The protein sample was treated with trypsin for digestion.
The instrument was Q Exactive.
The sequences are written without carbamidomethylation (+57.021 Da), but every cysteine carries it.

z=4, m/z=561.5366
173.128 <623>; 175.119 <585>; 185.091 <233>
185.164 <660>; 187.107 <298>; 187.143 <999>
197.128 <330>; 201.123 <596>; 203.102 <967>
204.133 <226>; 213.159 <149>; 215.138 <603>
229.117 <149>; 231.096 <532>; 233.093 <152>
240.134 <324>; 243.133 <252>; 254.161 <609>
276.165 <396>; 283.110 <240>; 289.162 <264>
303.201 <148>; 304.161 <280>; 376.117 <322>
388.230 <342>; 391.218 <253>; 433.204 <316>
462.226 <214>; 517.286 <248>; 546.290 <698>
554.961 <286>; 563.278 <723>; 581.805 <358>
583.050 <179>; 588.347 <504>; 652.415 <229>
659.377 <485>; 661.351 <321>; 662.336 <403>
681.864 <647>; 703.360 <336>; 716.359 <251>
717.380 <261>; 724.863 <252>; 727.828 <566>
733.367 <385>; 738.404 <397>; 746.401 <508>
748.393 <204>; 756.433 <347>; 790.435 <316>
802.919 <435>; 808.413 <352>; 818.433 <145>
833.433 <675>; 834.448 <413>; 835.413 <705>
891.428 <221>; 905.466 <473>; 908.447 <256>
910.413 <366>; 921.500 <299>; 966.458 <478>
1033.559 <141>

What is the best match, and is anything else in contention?
AAM[+15.9949]YSVEITVEKDKVTGETR 99%

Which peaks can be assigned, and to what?
ion	m/z
y5+	563.278
y12++	681.864
y1+	175.119
y8+	905.466
y14++	802.919
y6+	662.336
y13++	738.404
y2+	276.165
y10++	581.805
y7+	790.435
y9++	517.286
y4+	462.226
y9+	1033.559

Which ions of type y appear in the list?
y1, y2, y4, y5, y6, y7, y8, y9, y10, y12, y13 and y14.

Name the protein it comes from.
Paralemmin-1 (Palm, Q9Z0P4), residues 166 to 185.

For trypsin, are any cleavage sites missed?
Uncut after K12 and K14; total 2.

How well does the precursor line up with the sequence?
Calc. m/z 561.5361, error +1.0 ppm.